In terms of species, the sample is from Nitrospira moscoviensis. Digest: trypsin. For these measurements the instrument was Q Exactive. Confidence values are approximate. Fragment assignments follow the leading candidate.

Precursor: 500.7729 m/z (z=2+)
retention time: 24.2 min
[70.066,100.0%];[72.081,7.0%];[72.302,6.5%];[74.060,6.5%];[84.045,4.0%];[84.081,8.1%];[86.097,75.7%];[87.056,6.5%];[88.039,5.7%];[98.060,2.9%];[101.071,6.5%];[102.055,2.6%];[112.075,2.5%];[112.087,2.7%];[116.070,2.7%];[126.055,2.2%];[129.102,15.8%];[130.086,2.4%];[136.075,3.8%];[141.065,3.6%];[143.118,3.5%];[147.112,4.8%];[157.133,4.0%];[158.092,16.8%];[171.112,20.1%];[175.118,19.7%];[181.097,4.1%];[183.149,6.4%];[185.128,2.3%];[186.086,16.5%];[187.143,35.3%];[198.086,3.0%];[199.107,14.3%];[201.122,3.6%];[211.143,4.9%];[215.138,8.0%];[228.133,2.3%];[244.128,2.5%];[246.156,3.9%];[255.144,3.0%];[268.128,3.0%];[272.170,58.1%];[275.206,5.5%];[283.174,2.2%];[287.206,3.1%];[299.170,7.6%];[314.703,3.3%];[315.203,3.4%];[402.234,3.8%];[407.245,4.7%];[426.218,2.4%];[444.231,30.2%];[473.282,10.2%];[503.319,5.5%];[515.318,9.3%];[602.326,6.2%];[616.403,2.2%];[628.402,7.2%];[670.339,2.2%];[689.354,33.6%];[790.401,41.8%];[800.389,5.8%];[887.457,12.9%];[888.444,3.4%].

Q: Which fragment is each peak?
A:
mz,ion
175.118,y1 +R
246.156,y2 +A
473.282,y4 +NI
602.326,y5 +E
689.354,y6 +S
790.401,y7 +T
887.457,y8 +P
444.231,y8(2+)
211.143,b2 +IP
158.092,y1-NH3
183.149,a2
157.133,int(IA-CO)
171.112,int(PT-CO)
181.097,int(PT-H2O)
185.128,int(IA)
199.107,int(PT)
228.133,int(NI)
299.170,int(NIA)
70.066,P immonium
74.060,T immonium
84.045,E-H2O immonium
86.097,L/I immonium
87.056,N immonium
102.055,E immonium
112.087,R-NH3 immonium

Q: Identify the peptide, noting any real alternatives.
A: IPTSENIAR
Probability: 0.99
Could also be: n/a

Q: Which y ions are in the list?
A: y1, y2, y4, y5, y6, y7 and y8.

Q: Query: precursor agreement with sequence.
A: That is an error of -3.7 ppm, since the calculated m/z is 500.7747.

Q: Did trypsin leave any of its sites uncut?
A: None.